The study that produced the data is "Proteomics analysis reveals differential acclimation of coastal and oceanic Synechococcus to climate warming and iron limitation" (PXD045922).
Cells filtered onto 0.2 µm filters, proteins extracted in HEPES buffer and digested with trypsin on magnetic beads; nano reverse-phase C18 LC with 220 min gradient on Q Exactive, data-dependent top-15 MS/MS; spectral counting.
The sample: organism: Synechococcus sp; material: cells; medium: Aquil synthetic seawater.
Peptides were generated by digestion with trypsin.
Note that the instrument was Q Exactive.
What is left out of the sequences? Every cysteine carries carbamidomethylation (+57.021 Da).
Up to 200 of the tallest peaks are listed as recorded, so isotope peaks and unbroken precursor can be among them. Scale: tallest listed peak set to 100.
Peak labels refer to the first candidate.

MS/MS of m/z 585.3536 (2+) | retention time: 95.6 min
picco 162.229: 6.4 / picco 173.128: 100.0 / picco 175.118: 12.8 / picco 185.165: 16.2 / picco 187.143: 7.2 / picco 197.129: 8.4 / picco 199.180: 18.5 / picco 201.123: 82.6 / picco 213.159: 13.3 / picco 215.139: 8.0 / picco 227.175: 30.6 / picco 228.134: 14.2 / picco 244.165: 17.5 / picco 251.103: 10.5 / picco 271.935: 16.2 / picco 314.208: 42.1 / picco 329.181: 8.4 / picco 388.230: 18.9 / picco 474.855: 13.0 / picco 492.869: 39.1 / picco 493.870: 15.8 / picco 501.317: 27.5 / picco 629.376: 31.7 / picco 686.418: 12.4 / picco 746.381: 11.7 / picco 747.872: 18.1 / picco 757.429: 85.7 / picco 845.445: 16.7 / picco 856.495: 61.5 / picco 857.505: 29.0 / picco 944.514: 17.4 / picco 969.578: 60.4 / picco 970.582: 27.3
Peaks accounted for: 175.118 (y1+), 388.230 (y4+), 501.317 (y5+), 629.376 (y6+), 757.429 (y7+), 856.495 (y8+), 969.578 (y9+), 201.123 (b2+), 314.208 (b3+), 173.128 (a2+), 185.165 (VL-CO internal), 213.159 (VL internal), 228.134 (VQ internal), 857.505 (y8+ isotope), 970.582 (y9+ isotope)
Leading candidate: TVLVQQLGGVR
Confidence: confident
Also possible: -
Modifications: none; Molecular formula: C51H92N16O15; Mass error: -0.1 ppm; Share of listed intensity explained: 69%; Precursor neutral mass: 1168.693 Da; Residues the ladder does not order: T1-V2, G8-V10